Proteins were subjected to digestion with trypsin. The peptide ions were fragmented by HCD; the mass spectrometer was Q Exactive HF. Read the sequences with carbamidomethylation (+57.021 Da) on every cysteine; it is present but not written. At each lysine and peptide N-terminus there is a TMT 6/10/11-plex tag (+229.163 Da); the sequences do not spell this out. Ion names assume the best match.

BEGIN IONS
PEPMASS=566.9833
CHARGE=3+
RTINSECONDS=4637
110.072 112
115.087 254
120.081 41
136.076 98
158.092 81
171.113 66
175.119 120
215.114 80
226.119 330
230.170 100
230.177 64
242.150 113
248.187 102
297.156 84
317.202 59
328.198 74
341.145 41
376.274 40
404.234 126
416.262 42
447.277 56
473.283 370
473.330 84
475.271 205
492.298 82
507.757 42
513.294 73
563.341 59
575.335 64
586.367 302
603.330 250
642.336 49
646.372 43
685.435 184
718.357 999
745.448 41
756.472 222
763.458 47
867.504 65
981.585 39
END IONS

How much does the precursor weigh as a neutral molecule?
The value is 1697.928 Da, the product of (m/z − 1.00728) and 3.

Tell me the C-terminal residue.
Arginine, R.

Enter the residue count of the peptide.
It has 15 residues.

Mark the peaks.
158.092 y1-NH3+, 171.113 internal-AV, 175.119 y1+, 215.114 y2-NH3+, 226.119 internal-PQ, 230.170 cleaved tag, 242.150 internal-LGA, 297.156 internal-PQA, 317.202 b1+, 328.198 y3-NH3+, 341.145 internal-QDP, 404.234 b2+, 416.262 y4+, 447.277 a3+, 473.283 y5+, 475.271 b3+, 575.335 a4+, 586.367 y6+, 603.330 b4+, 685.435 y7+, 718.357 b5+, 756.472 y8+, 867.504 y9-NH3+, 981.585 y10+

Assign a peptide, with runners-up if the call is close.
SSAQDPQAVLGALGR
Conf.: secure
Next best: none in contention

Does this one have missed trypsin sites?
No missed sites.

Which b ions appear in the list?
b1, b2, b3, b4 and b5.

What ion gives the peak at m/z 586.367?
m/z 586.367 is labelled y6+, which refers to the last 6 residues (LGALGR), charge 1+.